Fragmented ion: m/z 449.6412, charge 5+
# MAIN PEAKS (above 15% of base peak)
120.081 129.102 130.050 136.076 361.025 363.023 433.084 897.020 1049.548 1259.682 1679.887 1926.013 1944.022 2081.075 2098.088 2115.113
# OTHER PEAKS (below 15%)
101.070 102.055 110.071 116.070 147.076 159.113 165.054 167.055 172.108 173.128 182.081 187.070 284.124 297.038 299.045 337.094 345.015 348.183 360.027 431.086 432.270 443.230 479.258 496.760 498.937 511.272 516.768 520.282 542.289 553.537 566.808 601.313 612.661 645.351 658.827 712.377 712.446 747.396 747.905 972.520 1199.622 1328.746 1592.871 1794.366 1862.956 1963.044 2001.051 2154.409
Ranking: {"KEQGVLKDFLKNHKYDPGQ": "90%"}
Matched intensity: 44%; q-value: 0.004; From protein: Gastricsin (Pgc, Q9D7R7); Taxon: Mus musculus; Observed mass: 2243.170 Da; Residues whose order the peaks leave open: K1-G4, L6-F9, L10-D16, P17-G18
Fragment matches:
| m/z | ion |
|---|---|
| 101.07 | immonium Q |
| 102.06 | immonium E |
| 110.07 | immonium H |
| 120.08 | immonium F |
| 130.05 | y1-NH3 |
| 136.08 | immonium Y |
| 147.08 | y1 |
| 187.07 | y2-NH3 |
| 284.12 | y3-NH3 |
| 443.23 | b4 |
| 542.29 | b5 |
| 601.31 | y15+++ |
| 972.52 | b16++ |
| 1049.55 | b18++ |
| 1199.62 | y10 |
| 1926.01 | b16-H2O |
| 1944.02 | b16 |
| 2081.08 | b18-NH3 |
| 2098.09 | b18 |

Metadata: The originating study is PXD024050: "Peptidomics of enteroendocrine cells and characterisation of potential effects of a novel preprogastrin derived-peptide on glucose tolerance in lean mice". Derived from Mus musculus. No protease step here; the peptides were measured undigested. Instrument: Q Exactive.